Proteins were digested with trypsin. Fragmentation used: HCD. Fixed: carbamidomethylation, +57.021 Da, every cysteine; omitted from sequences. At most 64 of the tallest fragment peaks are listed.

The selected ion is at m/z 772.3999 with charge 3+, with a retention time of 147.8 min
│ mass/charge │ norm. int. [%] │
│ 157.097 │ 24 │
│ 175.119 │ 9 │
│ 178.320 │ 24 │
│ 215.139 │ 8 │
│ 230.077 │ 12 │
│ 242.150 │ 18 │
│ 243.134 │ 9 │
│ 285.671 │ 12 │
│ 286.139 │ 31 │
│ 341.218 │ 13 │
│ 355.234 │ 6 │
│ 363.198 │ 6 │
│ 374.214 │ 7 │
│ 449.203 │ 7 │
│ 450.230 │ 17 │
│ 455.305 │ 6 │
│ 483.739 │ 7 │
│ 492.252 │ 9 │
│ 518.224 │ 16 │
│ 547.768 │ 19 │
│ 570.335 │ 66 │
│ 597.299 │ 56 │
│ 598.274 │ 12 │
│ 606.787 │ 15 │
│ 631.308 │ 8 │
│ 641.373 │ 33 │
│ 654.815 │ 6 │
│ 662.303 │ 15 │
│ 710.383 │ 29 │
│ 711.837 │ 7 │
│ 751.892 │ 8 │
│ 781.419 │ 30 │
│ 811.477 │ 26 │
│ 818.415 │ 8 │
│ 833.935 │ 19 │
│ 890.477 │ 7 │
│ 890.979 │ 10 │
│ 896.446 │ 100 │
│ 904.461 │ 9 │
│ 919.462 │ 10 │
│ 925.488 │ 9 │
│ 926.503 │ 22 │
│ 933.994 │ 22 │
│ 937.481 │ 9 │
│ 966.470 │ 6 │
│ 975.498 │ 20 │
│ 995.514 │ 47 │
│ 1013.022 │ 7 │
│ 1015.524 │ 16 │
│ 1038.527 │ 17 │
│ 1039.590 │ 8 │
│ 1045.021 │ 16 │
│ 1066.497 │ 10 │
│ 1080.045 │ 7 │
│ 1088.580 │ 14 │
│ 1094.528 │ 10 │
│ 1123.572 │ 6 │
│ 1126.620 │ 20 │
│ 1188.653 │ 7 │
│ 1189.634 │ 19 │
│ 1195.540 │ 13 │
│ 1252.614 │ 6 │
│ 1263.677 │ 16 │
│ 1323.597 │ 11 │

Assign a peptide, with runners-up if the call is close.
1. [Carbamyl]-LEYSLFQQHSLDGLAPVAQR, probability 85%

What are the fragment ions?
y1 175.119
y3 374.214
y5 570.335
y5++ 285.671
y6 641.373
y8 811.477
y9 926.503
y10 1039.590
y11 1126.620
y12 1263.677
y15++ 833.935
y16++ 890.477
y17++ 933.994
y18++ 1015.524
y19++ 1080.045
b1 157.097
b2 286.139
b3 449.203
y14-NH3++ 751.892
y17-NH3++ 925.488
b4-H2O 518.224
b5-H2O 631.308
internal GLA 242.150
y16++ isotope 890.979

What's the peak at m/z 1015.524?
mz=1015.524; ion=y18++; description=the last 18 residues (YSLFQQHSLDGLAPVAQR), charge 2+

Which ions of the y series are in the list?
y1, y3, y5, y6, y8, y9, y10, y11, y12, y15, y16, y17, y18 and y19.

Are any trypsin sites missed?
Missed sites: 0.